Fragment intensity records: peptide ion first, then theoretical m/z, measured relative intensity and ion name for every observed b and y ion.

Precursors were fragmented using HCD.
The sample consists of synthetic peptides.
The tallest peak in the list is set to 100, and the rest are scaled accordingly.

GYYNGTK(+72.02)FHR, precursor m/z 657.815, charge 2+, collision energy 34
175.119 39 y1
221.092 23 b2
312.178 21 y2
380.709 2 y5(2+)
384.155 6 b3
409.219 8 y6(2+)
459.246 25 y3
466.241 16 y7(2+)
498.198 1 b4
547.773 17 y8(2+)
629.304 4 y9(2+)
659.362 24 y4
760.410 18 y5
817.432 79 y6
931.474 100 y7
1094.538 48 y8
1140.511 2 b9

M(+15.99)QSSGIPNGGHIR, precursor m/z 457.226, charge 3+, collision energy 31
175.119 11 y1
213.135 6 y3(2+)
241.645 1 y4(2+)
270.156 8 y5(2+)
276.101 22 b2
288.203 5 y2
327.178 6 y6(2+)
363.133 8 b3
375.704 100 y7(2+)
425.262 8 y3
432.246 1 y8(2+)
450.165 2 b4
460.757 1 y9(2+)
482.283 7 y4
504.273 1 y10(2+)
507.187 15 b5
539.305 33 y5
541.738 1 b11(2+)
547.789 1 y11(2+)
598.280 1 b12(2+)
620.271 9 b6
653.348 45 y6
750.401 68 y7
920.506 1 y9
945.409 1 b10
1007.538 1 y10

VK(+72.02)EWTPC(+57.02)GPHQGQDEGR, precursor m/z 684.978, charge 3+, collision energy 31
175.119 22 y1
181.095 2 y3(2+)
215.121 3 b3(2+)
232.140 21 y2
300.192 100 b2
308.160 2 b4(2+)
361.183 30 y3
429.234 41 b3
463.707 4 y8(2+)
476.210 2 y4
512.234 10 y9(2+)
540.745 20 y10(2+)
604.269 4 y5
615.314 2 b4
632.793 4 b10(2+)
661.290 34 y6
716.361 6 b5
719.810 1 y13(2+)
789.349 14 y7
926.407 5 y8
1023.460 11 y9
1030.466 1 b8
1080.482 22 y10